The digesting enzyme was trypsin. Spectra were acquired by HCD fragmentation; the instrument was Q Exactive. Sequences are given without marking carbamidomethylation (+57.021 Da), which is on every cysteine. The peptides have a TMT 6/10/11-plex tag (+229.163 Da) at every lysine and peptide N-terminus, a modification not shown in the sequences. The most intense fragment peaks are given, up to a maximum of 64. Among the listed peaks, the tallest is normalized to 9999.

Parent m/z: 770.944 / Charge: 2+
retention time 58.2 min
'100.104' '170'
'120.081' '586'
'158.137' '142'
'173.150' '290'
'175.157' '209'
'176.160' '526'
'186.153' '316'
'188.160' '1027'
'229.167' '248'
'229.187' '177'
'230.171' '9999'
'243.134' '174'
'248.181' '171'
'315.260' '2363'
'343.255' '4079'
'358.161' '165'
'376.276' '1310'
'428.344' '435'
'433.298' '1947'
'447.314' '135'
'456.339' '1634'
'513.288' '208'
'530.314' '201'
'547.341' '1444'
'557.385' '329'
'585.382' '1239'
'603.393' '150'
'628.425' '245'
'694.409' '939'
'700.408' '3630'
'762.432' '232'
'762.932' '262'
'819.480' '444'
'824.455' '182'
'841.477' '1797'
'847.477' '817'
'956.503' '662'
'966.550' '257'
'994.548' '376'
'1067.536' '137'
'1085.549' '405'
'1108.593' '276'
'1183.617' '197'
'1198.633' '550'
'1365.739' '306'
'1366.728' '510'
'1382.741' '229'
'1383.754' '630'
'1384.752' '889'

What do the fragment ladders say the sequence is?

With m/z 770.944 and charge 2+, the precursor has a neutral mass of 1539.873 Da.

Take water plus a proton (19.018) as the start and read the y series from the C-terminus:
y1 376.276: +357.258 = K(+229.16)
y2 433.298: +57.022 = G
y3 547.341: +114.043 = N
y4 694.409: +147.068 = F
y5 841.477: +147.068 = F
y6 956.503: +115.026 = D
y7 1085.549: +129.046 = maybe E
y8 1198.633: +113.084 = L/I
From the last y ion to the intact peptide (MH+): 342.25 = L/I with the terminal +229.16

b fragments, read from the N-terminus, starting with one proton (1.007):
b1 343.255: +342.248 = L/I with the terminal +229.16
b2 456.339: +113.084 = L/I
b3 585.382: +129.043 = maybe E
b4 700.408: +115.026 = D
b5 847.477: +147.069 = F
b6 994.548: +147.071 = F
b7 1108.593: +114.045 = N
Subtract the last b ion from the whole peptide (MH+, less water): 414.28 = a gap that fits G + K(+229.16) (order open)

Putting the steps together: LL{129.043}DFFNGK. This is not a full sequence. Each L may be isoleucine.

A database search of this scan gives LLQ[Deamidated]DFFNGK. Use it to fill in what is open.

Q[Deamidated] accounts for the 129.043 gap (calc. 129.043).
Whole peptide: calculated 1539.870 Da, measured 1539.873.

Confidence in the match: firm
Fragment matches: imm F 120.081, intact tag 230.171, int. LQ[Deamidated] 243.134, a1 315.260, b1 343.255, int. LQ[Deamidated]D 358.161, y1 376.276, a2 428.344, y2 433.298, b2 456.339, y3-NH3 530.314, y3 547.341, a3 557.385, b3 585.382, y4 694.409, b4 700.408, precursor-NH3²⁺ 762.432, precursor-NH3²⁺ isotope 762.932, a5 819.480, y5-NH3 824.455, y5 841.477, b5 847.477, y6 956.503, a6 966.550, b6 994.548, y7-H2O 1067.536, y7 1085.549, b7 1108.593, y8 1198.633